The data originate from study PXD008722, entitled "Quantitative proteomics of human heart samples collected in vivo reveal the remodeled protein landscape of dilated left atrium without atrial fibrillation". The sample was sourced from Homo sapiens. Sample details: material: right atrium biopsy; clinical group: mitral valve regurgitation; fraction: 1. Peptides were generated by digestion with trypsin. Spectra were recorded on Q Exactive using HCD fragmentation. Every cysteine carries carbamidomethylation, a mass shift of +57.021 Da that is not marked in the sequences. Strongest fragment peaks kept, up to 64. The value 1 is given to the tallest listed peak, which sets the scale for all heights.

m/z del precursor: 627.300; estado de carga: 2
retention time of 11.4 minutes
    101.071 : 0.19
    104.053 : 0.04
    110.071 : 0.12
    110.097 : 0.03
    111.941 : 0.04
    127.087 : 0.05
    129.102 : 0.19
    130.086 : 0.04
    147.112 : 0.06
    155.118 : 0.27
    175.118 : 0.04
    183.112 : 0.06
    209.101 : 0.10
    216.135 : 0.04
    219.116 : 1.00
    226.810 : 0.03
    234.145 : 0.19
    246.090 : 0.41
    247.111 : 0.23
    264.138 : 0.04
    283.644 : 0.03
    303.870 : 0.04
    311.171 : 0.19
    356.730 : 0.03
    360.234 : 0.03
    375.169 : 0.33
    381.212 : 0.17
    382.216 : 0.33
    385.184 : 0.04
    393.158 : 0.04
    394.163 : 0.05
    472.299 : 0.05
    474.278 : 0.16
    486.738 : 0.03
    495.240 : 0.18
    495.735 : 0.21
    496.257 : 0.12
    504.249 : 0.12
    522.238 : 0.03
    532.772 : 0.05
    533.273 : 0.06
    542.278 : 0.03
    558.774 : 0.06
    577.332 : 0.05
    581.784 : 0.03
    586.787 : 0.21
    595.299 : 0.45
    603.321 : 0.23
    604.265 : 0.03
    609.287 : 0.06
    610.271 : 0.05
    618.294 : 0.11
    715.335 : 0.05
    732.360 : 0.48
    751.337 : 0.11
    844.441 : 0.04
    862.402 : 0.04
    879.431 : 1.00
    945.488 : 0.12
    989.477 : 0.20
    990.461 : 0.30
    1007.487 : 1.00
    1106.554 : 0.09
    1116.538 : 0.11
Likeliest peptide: M[Oxidation]VQFEENGRK - 99%
Calculated monoisotopic mass: 1252.5870 Da | Bond coverage: 8 of 9 | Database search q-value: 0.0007 | Source protein: T-complex protein 1 subunit gamma (CCT3, P49368) | Residues: 182-191 | Taxon: Homo sapiens | Observed mass: 1252.585 Da | Residues whose order the peaks leave open: G8-R9
Peak identities: 101.071 -> Imm-Q, 104.053 -> Imm-M, 129.102 -> y1-H2O, 130.086 -> y1-NH3, 147.112 -> y1, 183.112 -> b2-CH4SO, 219.116 -> a2, 247.111 -> b2, 311.171 -> b3-CH4SO, 360.234 -> y3, 375.169 -> b3, 474.278 -> y4, 495.240 -> y8-H2O++, 495.735 -> y8-NH3++, 504.249 -> y8++, 522.238 -> b4, 595.299 -> p-CH4SO++, 603.321 -> y5, 618.294 -> p-H2O++, 715.335 -> y6-NH3, 732.360 -> y6, 862.402 -> y7-NH3, 879.431 -> y7, 989.477 -> y8-H2O, 990.461 -> y8-NH3, 1007.487 -> y8, 1106.554 -> y9